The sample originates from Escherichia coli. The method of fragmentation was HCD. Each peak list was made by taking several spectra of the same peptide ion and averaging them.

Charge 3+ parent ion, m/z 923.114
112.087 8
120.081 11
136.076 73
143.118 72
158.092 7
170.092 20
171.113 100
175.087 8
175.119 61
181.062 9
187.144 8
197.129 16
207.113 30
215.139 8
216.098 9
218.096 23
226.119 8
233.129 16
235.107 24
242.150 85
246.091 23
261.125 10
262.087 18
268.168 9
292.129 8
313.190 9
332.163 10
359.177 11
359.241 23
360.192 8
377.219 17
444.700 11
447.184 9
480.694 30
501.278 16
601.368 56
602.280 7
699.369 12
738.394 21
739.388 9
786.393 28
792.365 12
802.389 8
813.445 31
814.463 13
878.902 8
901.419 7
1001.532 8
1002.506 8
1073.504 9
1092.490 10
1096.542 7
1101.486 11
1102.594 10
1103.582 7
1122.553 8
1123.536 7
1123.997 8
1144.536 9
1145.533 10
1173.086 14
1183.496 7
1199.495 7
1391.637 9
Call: (prop)-GLAYAPYADLVWC(cam)ETSTPDLELAR
Conf.: 0.90
Mods: propionylation on the N-terminus and carbamidomethylation on C13
Formula: C125H187N29O40S
Monoisotopic mass: 2766.3211 Da
Bond coverage: 7 of 23
From protein: Isocitrate lyase (aceA, P0A9G6)
Order not shown by the fragments: G1-W12, C13-E14, S16-T17, P18-D19, L20-E21, L22-A23
Peaks accounted for:
136.076	imm(Y)
175.119	y1
601.368	y5
813.445	y7
359.241	y3
501.278	y9^2
699.369	y6-NH3
1145.533	y20-NH3^2
1102.594	y10
332.163	internal YAP
1391.637	y12
447.184	internal PYAD
1001.532	y9
112.087	imm(R-NH3)
1103.582	y10 13C
158.092	y1-NH3